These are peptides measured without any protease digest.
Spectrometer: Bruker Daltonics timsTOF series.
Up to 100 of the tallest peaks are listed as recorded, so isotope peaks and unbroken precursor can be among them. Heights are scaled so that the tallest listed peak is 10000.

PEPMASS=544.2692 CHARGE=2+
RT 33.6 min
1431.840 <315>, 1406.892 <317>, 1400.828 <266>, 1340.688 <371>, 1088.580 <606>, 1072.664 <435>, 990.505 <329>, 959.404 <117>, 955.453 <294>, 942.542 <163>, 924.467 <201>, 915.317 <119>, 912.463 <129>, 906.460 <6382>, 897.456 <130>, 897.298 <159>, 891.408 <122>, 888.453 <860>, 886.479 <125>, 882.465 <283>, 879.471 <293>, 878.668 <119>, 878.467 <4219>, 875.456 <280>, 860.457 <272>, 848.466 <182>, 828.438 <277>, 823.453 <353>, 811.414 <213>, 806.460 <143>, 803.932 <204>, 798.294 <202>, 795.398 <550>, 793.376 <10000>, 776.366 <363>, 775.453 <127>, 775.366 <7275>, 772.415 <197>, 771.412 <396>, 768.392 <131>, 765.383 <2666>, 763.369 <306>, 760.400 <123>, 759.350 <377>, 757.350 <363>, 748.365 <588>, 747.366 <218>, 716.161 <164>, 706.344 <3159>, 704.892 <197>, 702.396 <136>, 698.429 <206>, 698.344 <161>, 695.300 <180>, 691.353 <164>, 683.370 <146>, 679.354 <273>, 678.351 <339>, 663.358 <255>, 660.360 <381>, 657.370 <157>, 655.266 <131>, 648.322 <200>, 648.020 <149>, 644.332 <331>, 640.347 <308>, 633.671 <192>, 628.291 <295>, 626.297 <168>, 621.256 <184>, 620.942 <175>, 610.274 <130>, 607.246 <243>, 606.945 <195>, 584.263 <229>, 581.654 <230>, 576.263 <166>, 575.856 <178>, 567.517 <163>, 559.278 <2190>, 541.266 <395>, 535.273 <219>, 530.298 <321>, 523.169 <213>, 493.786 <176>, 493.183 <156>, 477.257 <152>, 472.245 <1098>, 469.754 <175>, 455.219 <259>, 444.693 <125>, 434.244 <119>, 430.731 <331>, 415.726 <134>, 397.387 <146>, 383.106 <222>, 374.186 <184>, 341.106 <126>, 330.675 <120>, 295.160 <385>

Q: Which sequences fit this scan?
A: RLSDSFSLY
Match confidence: secure

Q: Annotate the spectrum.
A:
295.160: y2
472.245: b4
559.278: b5
706.344: b6
793.376: b7
906.460: b8
455.219: b4-NH3
541.266: b5-H2O
775.366: b7-H2O
888.453: b8-H2O
678.351: a6
765.383: a7
878.467: a8
679.354: a6 M+1
776.366: b7-H2O M+1
879.471: a8 M+1

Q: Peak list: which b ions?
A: b4, b5, b6, b7 and b8.

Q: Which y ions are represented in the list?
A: y2.

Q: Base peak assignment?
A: Ion: b7. m/z: 793.376. Corresponds to the first 7 residues (RLSDSFS), charge 1+.